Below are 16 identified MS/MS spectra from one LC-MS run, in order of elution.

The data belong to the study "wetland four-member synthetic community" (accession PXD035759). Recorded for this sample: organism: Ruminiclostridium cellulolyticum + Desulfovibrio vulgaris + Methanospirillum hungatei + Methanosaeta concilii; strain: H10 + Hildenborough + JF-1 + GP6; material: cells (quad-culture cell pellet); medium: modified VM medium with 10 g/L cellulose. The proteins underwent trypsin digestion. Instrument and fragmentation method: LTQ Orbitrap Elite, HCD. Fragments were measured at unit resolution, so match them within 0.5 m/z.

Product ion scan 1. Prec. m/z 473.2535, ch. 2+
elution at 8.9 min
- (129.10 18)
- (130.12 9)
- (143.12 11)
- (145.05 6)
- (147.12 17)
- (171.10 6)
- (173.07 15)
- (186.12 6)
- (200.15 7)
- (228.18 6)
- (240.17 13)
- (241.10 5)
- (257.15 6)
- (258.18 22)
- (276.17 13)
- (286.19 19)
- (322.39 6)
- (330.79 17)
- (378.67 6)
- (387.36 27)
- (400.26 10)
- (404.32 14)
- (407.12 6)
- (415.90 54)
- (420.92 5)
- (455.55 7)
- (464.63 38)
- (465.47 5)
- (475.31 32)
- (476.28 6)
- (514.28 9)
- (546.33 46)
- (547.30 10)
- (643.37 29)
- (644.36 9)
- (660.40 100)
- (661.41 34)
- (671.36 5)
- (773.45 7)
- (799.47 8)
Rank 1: DGLNAAKEK [99%]
Protein: General stress protein (Ccel_1336, B8I192)
Fragment annotation:
y(1) 147.12
y(2) 276.17
y(3) 404.32
y(4) 475.31
y(5) 546.33
y(6) 660.40
y(6)²⁺ 330.79
y(7) 773.45
y(7)²⁺ 387.36
y(8)²⁺ 415.90
b(2) 173.07
b(3) 286.19
b(4) 400.26
b(8) 799.47
y(1)-H2O 129.10
y(6)-NH3 643.37
a(2) 145.05
a(6) 514.28
a(3) or y(2)-H2O 258.18
prec-H2O²⁺ 464.63
y(4) 13C 476.28
y(5) 13C 547.30
y(6)-NH3 13C 644.36
y(6) 13C 661.41

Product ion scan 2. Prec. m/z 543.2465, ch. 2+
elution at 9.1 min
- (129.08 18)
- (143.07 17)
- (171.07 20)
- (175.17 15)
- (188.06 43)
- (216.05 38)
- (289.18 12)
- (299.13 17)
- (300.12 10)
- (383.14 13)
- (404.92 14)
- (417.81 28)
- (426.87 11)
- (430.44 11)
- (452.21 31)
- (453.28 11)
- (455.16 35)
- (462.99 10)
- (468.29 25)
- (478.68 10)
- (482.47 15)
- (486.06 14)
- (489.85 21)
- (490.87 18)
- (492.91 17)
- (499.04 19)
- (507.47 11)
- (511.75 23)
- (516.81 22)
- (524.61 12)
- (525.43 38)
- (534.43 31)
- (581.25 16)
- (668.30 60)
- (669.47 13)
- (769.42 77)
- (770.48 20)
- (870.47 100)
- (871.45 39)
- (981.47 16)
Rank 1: NTTTSEYNR [99%]
Protein: Penicillin-binding protein 2 (Ccel_2560, B8I6C3)
Fragment annotation:
y(1) 175.17
y(3) 452.21
y(4) 581.25
y(5) 668.30
y(6) 769.42
y(7) 870.47
b(2) 216.05
y(7)-H2O²⁺ 426.87
b(3)-H2O 299.13
a(2) 188.06
y(2) or a(3) 289.18
prec-H2O²⁺ 534.43
y(3) 13C 453.28
y(5) 13C 669.47
y(6) 13C 770.48
y(7) 13C 871.45

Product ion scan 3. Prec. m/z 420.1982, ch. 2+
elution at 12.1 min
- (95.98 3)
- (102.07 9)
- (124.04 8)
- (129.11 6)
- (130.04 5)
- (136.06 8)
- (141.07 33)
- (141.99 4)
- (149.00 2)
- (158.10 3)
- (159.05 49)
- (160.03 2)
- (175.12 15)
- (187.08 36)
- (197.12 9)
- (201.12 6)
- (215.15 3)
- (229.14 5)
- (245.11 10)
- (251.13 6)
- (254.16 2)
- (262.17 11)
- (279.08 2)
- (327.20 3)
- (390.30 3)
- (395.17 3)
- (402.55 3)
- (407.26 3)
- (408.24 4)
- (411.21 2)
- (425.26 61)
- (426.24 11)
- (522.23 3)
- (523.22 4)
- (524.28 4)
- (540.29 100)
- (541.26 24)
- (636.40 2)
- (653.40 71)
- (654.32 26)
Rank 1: GEIDYSR [99%]
Protein: Ribosome biogenesis GTPase A (Ccel_0716, B8I7T8)
Fragment annotation:
y(1) 175.12
y(2) 262.17
y(3) 425.26
y(4) 540.29
y(5) 653.40
y(5)²⁺ 327.20
b(2) 187.08
y(1)-NH3 158.10
y(2)-NH3 245.11
y(3)-H2O 407.26
y(3)-NH3 408.24
y(4)-H2O 522.23
y(4)-NH3 523.22
y(5)-NH3 636.40
a(2) 159.05
prec-H2O²⁺ 411.21
imm(Y) 136.06
y(3) 13C 426.24
y(4) 13C 541.26
y(5) 13C 654.32

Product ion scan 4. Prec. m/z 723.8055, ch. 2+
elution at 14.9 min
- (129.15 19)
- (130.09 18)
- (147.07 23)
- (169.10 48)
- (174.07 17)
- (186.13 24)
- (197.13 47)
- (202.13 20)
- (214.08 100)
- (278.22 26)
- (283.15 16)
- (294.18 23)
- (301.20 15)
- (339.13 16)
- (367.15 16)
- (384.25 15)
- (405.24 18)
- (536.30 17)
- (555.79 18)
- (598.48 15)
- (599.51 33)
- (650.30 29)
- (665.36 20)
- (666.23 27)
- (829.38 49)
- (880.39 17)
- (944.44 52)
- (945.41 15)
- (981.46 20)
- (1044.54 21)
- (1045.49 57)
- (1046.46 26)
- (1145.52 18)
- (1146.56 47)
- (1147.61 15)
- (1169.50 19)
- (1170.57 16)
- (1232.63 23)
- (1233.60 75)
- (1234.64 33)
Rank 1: VNSTTDYNEEM[Oxidation]K [99%]
Protein: Peptidase S1 and S6 chymotrypsin/Hap (Ccel_1938, B8I3E3)
Fragment annotation:
y(1) 147.07
y(2) 294.18
y(5) 666.23
y(6) 829.38
y(7) 944.44
y(8) 1045.49
y(9) 1146.56
y(10) 1233.60
b(2) 214.08
b(3) 301.20
y(1)-H2O 129.15
y(3)-H2O 405.24
y(11)-H2O²⁺ 665.36
b(2)-NH3 197.13
b(3)-H2O 283.15
b(4)-H2O 384.25
a(2) 186.13
y(7) 13C 945.41
y(8) 13C 1046.46
y(9) 13C 1147.61
y(10) 13C 1234.64

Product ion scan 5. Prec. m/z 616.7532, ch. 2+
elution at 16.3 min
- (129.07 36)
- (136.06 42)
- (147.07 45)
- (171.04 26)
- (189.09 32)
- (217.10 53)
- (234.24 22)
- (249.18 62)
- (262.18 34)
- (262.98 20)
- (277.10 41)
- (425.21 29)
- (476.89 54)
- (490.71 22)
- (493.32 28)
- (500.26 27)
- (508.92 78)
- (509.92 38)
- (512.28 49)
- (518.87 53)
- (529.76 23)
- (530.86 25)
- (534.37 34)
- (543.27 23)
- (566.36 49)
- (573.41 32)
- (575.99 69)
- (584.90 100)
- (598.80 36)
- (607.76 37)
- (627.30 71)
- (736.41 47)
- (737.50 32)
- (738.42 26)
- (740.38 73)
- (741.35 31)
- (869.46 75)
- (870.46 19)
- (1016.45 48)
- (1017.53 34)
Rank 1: TDM[Oxidation]ELDSYDK [99%]
Protein: Extracellular solute-binding protein family 1 (Ccel_2997, B8I8V9)
Fragment annotation:
y(1) 147.07
y(2) 262.18
y(3) 425.21
y(4) 512.28
y(5) 627.30
y(6) 740.38
y(7) 869.46
y(8) 1016.45
y(8)²⁺ 508.92
y(9)²⁺ 566.36
b(2) 217.10
b(4) 493.32
y(1)-H2O 129.07
a(2) 189.09
prec-H2O²⁺ 607.76
imm(Y) 136.06
y(6) 13C 741.35
y(7) 13C 870.46
y(8) 13C 1017.53

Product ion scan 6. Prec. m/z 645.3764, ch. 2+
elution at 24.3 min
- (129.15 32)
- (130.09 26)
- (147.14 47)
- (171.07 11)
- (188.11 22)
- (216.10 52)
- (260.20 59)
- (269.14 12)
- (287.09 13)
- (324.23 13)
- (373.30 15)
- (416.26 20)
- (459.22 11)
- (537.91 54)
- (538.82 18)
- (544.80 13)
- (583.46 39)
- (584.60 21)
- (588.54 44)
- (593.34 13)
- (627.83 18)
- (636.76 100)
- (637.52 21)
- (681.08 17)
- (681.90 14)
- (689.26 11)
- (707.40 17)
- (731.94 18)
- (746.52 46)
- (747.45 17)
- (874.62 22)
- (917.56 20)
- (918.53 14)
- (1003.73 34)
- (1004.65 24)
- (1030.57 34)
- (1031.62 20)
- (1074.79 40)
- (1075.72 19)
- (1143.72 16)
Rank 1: NTAEKYPLILK [99%]
Protein: Periplasmic binding protein (Ccel_3204, B8I0G8)
Fragment annotation:
y(1) 147.14
y(2) 260.20
y(3) 373.30
y(5) 583.46
y(6) 746.52
y(7) 874.62
y(8) 1003.73
y(9) 1074.79
y(9)²⁺ 537.91
y(10)²⁺ 588.54
b(2) 216.10
b(3) 287.09
b(4) 416.26
b(6) 707.40
b(8) 917.56
b(9) 1030.57
b(10) 1143.72
y(1)-H2O 129.15
b(3)-H2O 269.14
a(2) 188.11
prec-H2O²⁺ 636.76
y(6) 13C 747.45
b(8) 13C 918.53
y(8) 13C 1004.65
b(9) 13C 1031.62
y(9) 13C 1075.72

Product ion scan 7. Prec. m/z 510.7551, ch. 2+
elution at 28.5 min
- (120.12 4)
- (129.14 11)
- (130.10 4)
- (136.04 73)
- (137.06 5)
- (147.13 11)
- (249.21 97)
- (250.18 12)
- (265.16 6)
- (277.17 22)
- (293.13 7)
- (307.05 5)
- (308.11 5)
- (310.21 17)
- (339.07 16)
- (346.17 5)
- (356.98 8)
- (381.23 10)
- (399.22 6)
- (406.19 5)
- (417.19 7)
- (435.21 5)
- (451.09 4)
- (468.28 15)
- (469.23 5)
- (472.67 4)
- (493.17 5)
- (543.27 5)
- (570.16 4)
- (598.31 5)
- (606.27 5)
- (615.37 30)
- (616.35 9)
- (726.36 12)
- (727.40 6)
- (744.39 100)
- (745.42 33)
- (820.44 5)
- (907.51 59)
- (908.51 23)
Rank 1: LYEFSAYK [99%]
Protein: PA14 domain protein (Ccel_2403, B8I5J7)
Fragment annotation:
y(1) 147.13
y(2) 310.21
y(3) 381.23
y(4) 468.28
y(5) 615.37
y(6) 744.39
y(7) 907.51
b(2) 277.17
b(3) 406.19
y(1)-H2O 129.14
y(2)-NH3 293.13
y(5)-NH3 598.31
y(6)-H2O 726.36
a(2) 249.21
imm(F) 120.12
imm(Y) 136.04
y(4) 13C 469.23
y(5) 13C 616.35
y(6) 13C 745.42
y(7) 13C 908.51

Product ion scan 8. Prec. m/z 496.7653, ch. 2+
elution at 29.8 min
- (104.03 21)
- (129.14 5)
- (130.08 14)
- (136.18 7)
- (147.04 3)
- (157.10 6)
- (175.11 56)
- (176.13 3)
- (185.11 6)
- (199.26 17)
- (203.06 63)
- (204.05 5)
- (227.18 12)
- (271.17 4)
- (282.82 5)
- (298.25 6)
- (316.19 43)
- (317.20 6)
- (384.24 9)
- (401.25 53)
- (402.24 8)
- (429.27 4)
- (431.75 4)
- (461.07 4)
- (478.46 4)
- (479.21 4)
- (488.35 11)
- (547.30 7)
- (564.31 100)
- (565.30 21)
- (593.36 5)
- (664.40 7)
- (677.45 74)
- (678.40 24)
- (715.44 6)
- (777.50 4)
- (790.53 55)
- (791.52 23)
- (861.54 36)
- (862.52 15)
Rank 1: MALLYPER [99%]
Protein: Thymidylate kinase (tmk, B8I4J0)
Fragment annotation:
y(3) 401.25
y(4) 564.31
y(4)²⁺ 282.82
y(5) 677.45
y(6) 790.53
y(7) 861.54
b(2) 203.06
b(3) 316.19
b(4) 429.27
y(1)-H2O 157.10
y(3)-NH3 384.24
y(4)-NH3 547.30
b(2)-H2O 185.11
b(3)-H2O 298.25
y(1) or a(2) 175.11
imm(Y) 136.18
y(3) 13C 402.24
y(4) 13C 565.30
y(5) 13C 678.40
y(6) 13C 791.52
y(7) 13C 862.52

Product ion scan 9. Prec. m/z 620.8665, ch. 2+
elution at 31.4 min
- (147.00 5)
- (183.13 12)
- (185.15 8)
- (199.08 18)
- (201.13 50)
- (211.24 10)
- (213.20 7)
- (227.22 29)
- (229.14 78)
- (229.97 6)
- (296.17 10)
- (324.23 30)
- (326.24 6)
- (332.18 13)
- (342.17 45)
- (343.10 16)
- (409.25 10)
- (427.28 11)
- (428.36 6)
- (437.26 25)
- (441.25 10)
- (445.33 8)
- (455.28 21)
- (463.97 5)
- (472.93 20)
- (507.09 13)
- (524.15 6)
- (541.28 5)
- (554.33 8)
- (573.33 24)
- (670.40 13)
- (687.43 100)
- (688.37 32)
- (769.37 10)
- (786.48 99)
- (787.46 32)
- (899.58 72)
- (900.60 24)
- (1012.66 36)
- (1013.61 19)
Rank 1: EVILVNGALNAK [99%]
Protein: Aldehyde-alcohol dehydrogenase (Ccel_3198, B8I0G2)
Fragment annotation:
y(1) 147.00
y(3) 332.18
y(4) 445.33
y(6) 573.33
y(7) 687.43
y(8) 786.48
y(9) 899.58
y(10) 1012.66
y(10)²⁺ 507.09
b(2) 229.14
b(3) 342.17
b(4) 455.28
b(5) 554.33
y(7)-NH3 670.40
y(8)-NH3 769.37
b(2)-H2O 211.24
b(3)-H2O 324.23
b(4)-H2O 437.26
a(2) 201.13
a(4) or y(4)-H2O 427.28
y(7) 13C 688.37
y(8) 13C 787.46
y(9) 13C 900.60
y(10) 13C 1013.61

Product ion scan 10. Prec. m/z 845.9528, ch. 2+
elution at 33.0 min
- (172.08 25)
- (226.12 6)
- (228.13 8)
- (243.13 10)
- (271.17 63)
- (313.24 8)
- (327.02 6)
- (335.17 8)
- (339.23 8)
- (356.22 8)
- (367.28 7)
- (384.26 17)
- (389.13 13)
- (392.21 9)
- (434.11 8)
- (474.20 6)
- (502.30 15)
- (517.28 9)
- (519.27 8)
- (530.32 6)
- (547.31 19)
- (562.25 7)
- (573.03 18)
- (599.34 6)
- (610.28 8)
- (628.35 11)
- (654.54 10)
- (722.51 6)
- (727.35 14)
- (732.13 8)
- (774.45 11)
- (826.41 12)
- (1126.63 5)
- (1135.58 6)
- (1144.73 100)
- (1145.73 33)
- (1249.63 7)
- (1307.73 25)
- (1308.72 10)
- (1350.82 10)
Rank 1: GNVLYPTTAGEAVVTAK [90%]
Protein: Ig-like, group 2 (Ccel_3406, B8I1Q9)
Fragment annotation:
y(5) 517.28
y(8) 774.45
y(12) 1144.73
y(12)²⁺ 573.03
y(13) 1307.73
y(13)²⁺ 654.54
b(2) 172.08
b(3) 271.17
b(4) 384.26
b(5) 547.31
y(12)-H2O 1126.63
b(4)-NH3 367.28
b(5)-NH3 530.32
b(7)-H2O 727.35
a(3) 243.13
a(4) 356.22
a(5) 519.27
y(12) 13C 1145.73
y(13) 13C 1308.72

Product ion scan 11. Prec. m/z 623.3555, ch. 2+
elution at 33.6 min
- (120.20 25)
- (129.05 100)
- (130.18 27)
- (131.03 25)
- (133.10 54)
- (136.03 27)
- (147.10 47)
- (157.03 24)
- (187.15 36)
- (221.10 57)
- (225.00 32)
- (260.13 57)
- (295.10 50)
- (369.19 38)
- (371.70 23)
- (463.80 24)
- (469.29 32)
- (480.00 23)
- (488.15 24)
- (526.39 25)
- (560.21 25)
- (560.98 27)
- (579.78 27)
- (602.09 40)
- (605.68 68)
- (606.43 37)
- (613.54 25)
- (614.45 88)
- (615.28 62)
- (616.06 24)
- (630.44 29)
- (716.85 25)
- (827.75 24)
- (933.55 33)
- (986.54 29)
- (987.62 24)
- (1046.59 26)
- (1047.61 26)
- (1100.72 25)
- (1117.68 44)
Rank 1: KATLDSIQEIK [98%]
Protein: peptidylprolyl isomerase (Ccel_3089, B8I055)
Fragment annotation:
y(1) 147.10
y(2) 260.13
y(5) 630.44
y(9) 1046.59
y(10) 1117.68
b(9) 986.54
y(1)-H2O 129.05
prec-H2O²⁺ 614.45

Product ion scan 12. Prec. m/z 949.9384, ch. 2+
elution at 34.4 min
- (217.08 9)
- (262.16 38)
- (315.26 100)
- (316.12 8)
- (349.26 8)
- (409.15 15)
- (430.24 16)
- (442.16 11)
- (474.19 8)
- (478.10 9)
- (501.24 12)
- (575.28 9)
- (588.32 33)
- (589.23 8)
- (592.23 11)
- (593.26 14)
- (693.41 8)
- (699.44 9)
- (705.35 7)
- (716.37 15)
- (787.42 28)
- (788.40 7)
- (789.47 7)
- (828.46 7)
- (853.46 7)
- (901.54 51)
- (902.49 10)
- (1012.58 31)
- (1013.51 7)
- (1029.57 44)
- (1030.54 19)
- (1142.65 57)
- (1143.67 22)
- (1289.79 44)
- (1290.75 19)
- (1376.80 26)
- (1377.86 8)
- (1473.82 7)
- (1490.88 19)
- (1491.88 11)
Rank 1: FNM[Oxidation]NSFLQNAQSADPAK [99%]
Protein: peptidylprolyl isomerase (Ccel_3089, B8I055)
Fragment annotation:
y(3) 315.26
y(4) 430.24
y(5) 501.24
y(6) 588.32
y(7) 716.37
y(8) 787.42
y(9) 901.54
y(10) 1029.57
y(11) 1142.65
y(12) 1289.79
y(13) 1376.80
y(14) 1490.88
b(2) 262.16
b(3) 409.15
y(7)-NH3 699.44
y(14)-NH3 1473.82
b(5)-H2O 592.23
b(5)-NH3 593.26
b(7)-NH3 853.46
y(6) 13C 589.23
y(8) 13C 788.40
y(9) 13C 902.49
y(10) 13C 1030.54
y(11) 13C 1143.67
y(12) 13C 1290.75
y(13) 13C 1377.86
y(14) 13C 1491.88

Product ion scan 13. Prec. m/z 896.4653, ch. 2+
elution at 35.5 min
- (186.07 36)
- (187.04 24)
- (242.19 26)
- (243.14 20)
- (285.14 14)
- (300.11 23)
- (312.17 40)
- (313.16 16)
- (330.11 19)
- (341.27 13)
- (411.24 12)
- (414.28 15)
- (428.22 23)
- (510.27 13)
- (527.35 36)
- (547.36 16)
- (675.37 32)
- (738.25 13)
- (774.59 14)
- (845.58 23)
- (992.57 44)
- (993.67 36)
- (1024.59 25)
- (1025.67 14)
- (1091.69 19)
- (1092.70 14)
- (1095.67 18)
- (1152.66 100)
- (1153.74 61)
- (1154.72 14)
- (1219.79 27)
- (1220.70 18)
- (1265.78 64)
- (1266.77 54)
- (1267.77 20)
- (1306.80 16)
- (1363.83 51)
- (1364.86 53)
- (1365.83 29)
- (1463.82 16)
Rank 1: NAGSVGSGAVFAVQTGEIK [99%]
Protein: Efflux transporter, RND family, MFP subunit (Ccel_0468, B8I6F8)
Fragment annotation:
y(5) 547.36
y(6) 675.37
y(7) 774.59
y(8) 845.58
y(9) 992.57
y(10) 1091.69
y(12) 1219.79
y(13) 1306.80
y(14) 1363.83
b(2) 186.07
b(4) 330.11
y(2)-H2O 242.19
y(4)-H2O 428.22
b(4)-H2O 312.17
b(5)-H2O 411.24
y(10) 13C 1092.70
y(12) 13C 1220.70
y(14) 13C 1364.86

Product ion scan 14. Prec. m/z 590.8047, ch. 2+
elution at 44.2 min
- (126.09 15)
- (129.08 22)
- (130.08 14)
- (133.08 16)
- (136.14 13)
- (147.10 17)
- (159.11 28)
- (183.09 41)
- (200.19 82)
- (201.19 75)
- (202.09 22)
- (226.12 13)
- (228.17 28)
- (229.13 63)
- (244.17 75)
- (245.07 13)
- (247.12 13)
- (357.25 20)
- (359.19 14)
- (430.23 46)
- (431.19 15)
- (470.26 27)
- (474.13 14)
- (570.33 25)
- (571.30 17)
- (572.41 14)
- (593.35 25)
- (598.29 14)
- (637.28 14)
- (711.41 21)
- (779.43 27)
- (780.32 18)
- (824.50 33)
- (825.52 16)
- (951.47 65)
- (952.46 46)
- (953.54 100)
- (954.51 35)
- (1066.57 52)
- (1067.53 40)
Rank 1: NIELLEMYR [99%]
Protein: Asparagine synthetase domain-containing protein (Ccel_0984, B8I986)
Fragment annotation:
y(4) 598.29
y(5) 711.41
y(6) 824.50
y(7) 953.54
y(8) 1066.57
b(2) 228.17
b(3) 357.25
b(4) 470.26
a(2) 200.19
imm(Y) 136.14
y(6) 13C 825.52
y(7) 13C 954.51
y(8) 13C 1067.53

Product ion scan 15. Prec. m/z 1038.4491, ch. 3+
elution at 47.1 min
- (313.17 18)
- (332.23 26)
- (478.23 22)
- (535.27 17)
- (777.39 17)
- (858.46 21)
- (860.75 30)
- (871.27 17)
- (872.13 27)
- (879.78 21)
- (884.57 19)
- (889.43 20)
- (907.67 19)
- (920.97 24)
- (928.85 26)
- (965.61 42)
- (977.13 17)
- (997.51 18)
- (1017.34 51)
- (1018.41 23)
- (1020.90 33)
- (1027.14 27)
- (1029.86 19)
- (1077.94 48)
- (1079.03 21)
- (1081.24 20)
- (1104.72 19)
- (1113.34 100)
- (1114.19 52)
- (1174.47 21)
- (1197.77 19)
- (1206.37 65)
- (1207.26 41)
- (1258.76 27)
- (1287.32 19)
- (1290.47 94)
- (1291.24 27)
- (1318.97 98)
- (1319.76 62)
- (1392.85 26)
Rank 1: DSQM[Oxidation]GPAWANSLFEDNAEHGYGM[Oxidation]QLGQK [90%]
Protein: Pyruvate:ferredoxin oxidoreductase (Ccel_0016, B8I3S7)
Fragment annotation:
y(3) 332.23
y(7) 777.39
y(9) 997.51
y(17)²⁺ 977.13
y(18)²⁺ 1020.90
y(19)²⁺ 1077.94
y(20)²⁺ 1113.34
y(21)²⁺ 1206.37
y(23)²⁺ 1290.47
y(23)³⁺ 860.75
y(24)²⁺ 1318.97
y(24)³⁺ 879.78
y(25)³⁺ 928.85
b(4) 478.23
b(5) 535.27
b(8) 889.43
b(3)-H2O 313.17
b(8)-H2O 871.27

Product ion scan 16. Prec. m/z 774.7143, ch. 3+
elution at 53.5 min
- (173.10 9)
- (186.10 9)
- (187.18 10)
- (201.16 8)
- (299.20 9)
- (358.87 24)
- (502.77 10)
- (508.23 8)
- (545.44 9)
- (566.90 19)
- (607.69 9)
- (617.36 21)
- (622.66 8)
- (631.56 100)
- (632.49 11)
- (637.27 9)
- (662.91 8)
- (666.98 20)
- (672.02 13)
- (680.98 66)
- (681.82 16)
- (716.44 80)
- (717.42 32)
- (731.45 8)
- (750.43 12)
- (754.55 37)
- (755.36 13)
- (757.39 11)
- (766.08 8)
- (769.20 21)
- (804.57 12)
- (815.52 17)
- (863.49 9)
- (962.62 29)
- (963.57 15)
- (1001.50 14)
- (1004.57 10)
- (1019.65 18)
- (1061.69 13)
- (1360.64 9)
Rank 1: GDYHRFLDQEVFVPAGWTGK [90%]
Protein: Endoglucanase F (celCCF, P37698)
Fragment annotation:
y(7) 716.44
y(7)²⁺ 358.87
y(8) 815.52
y(9) 962.62
y(10) 1061.69
b(2) 173.10
b(8) 1004.57
b(8)²⁺ 502.77
b(9)²⁺ 566.90
b(10)²⁺ 631.56
b(11) 1360.64
b(11)²⁺ 680.98
b(12)²⁺ 754.55
y(2)-NH3 187.18
b(10)-H2O²⁺ 622.66
b(11)-H2O²⁺ 672.02
prec-H2O³⁺ 769.20
y(9) 13C 963.57